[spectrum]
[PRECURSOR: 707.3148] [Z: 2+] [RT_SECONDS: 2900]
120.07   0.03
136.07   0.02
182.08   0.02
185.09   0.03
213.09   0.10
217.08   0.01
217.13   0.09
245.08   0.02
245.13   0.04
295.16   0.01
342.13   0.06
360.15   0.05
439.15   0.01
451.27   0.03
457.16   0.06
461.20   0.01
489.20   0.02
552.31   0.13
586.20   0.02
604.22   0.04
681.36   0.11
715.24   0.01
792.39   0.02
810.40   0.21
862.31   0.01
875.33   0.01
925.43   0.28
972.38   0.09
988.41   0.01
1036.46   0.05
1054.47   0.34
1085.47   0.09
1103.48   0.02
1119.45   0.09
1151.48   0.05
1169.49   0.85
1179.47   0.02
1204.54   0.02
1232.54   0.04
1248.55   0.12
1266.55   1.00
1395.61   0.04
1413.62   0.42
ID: FPDEDEETRLY, near certain
Chemical formula: C62H88N14O24; Calculated monoisotopic mass: 1412.6096 Da; Explained intensity: 93%; Bond coverage: 10 of 10; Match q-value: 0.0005; Measured neutral mass: 1412.615 Da; Residues whose order the peaks leave open: none
Matched peaks: Imm-Y 136.07; y1 182.08; internal PD-CO 185.09; internal PD 213.09; internal DE-CO 217.08; a2 217.13; internal DE 245.08; b2 245.13; y2 295.16; internal PDE 342.13; b3 360.15; y3 451.27; internal PDED 457.16; a4 461.20; b4 489.20; y4 552.31; internal PDEDE 586.20; b5 604.22; y5 681.36; internal PDEDEE 715.24; y6-H2O 792.39; y6 810.40; b7 862.31; y7 925.43; y8-H2O 1036.46; y8 1054.47; b9 1119.45; y9-H2O 1151.48; y9 1169.49; a10 1204.54; b10 1232.54; y10-H2O 1248.55; y10 1266.55; parent 1413.62

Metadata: This one is from Homo sapiens. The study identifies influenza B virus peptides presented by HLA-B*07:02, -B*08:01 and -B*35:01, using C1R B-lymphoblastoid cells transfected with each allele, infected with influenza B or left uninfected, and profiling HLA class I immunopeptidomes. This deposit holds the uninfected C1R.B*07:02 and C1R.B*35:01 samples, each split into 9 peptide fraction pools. Conditions of this sample: strain: C1R.B*35:01; material: B-lymphoblastoid cells; genotype: transfected with HLA-B*35:01; treatment: uninfected; extract: HLA class I peptides immunopurified with W6/32 antibody; fraction: pool 7. The samples were not digested with a protease. Data acquired on Q Exactive.